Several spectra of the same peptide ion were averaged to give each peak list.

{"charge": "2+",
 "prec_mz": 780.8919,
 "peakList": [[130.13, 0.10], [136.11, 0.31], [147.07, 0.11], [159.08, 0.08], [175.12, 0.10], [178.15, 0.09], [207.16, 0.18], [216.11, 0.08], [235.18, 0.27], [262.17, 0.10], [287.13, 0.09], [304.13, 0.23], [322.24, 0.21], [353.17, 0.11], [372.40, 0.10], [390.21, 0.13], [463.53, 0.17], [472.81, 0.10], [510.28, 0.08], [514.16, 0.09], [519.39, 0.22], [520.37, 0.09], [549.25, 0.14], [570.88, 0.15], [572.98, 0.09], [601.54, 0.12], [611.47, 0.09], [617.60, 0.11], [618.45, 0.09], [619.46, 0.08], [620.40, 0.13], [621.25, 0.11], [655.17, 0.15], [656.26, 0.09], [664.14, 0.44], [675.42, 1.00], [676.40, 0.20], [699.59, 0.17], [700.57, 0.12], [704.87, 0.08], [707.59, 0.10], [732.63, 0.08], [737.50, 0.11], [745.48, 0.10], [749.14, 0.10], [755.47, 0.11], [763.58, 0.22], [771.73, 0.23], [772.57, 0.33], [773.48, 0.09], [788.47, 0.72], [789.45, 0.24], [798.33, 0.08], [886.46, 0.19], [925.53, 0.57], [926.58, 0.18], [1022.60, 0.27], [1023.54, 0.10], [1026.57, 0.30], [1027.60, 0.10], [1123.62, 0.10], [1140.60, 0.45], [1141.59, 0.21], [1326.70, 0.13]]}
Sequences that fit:
1) YASVNTHLGVEQSR - firm
PTMs: none
Calculated monoisotopic mass: 1559.7692 Da
Backbone bonds with an ion: 12 of 13
Residues the ladder does not order: G9-V10
Marked peaks: 175.12 y1; 207.16 a2; 235.18 b2; 262.17 y2; 304.13 b3-H2O; 322.24 b3; 390.21 y3; 519.39 y4; 520.37 y4 isotope; 570.88 y10^2+; 620.40 y11^2+; 664.14 y12^2+; 675.42 y6; 676.40 y6 isotope; 699.59 y13^2+; 755.47 b7-H2O; 788.47 y7; 789.45 y7 isotope; 886.46 b8; 925.53 y8; 926.58 y8 isotope; 1026.57 y9; 1027.60 y9 isotope; 1123.62 y10-NH3; 1140.60 y10; 1141.59 y10 isotope; 1326.70 y12

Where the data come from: Species sampled: Zea mays. Frag. method: HCD. MS2 resolution: low (0.5 m/z tolerance).